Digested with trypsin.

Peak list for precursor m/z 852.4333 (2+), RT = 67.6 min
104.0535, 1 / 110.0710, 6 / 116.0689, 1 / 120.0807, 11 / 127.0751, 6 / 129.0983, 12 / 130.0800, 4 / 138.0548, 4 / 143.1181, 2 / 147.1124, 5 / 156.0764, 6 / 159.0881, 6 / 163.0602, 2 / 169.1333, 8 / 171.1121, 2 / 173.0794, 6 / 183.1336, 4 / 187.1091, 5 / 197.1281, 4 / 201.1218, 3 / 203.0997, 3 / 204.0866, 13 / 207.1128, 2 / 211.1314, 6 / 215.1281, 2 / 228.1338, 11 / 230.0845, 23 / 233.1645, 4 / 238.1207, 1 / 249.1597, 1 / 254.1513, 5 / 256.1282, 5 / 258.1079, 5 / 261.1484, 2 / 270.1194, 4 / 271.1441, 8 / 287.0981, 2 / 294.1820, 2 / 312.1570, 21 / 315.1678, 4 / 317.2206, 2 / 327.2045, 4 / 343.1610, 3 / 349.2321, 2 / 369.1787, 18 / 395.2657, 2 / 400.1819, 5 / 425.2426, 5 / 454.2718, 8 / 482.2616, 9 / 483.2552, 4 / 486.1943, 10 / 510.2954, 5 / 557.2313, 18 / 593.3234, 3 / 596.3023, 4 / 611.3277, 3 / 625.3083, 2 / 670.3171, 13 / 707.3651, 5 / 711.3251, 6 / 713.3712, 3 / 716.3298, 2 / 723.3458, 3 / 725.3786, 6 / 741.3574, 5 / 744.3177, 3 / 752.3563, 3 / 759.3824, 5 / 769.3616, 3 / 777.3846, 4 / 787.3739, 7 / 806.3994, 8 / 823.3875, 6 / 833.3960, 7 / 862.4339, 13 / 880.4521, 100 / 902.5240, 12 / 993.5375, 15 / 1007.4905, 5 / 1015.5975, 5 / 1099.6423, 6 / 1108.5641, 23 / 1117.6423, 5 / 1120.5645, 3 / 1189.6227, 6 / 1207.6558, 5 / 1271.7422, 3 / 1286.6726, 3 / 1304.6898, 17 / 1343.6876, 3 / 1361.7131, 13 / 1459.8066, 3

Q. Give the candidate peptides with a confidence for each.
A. DGGLGPVDIPLIADTNH, firm

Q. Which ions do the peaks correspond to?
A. 156.0764 = y1, 270.1194 = y2, 486.1943 = y4, 557.2313 = y5, 670.3171 = y6, 880.4521 = y8, 993.5375 = y9, 1108.5641 = y10, 1304.6898 = y12, 1361.7131 = y13, 343.1610 = b4, 400.1819 = b5, 596.3023 = b7, 711.3251 = b8, 862.4339 = y8-18, 1189.6227 = y11-18, 1286.6726 = y12-18, 1343.6876 = y13-18, 806.3994 = b9-18, 315.1678 = a4, 143.1181 = GL-28 internal, 169.1333 = PV-28 internal, 171.1121 = GL internal, 197.1281 = PV internal, 228.1338 = GGL internal, 254.1513 = GPV internal, 312.1570 = PVD internal, 369.1787 = GPVD internal, 395.2657 = PLIA internal, 425.2426 = PVDI internal, 510.2954 = PLIAD internal, 110.0710 = Imm-H

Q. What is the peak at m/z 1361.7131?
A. The signal at m/z 1361.7131 corresponds to y13, namely the last 13 residues (GPVDIPLIADTNH), charge 1+.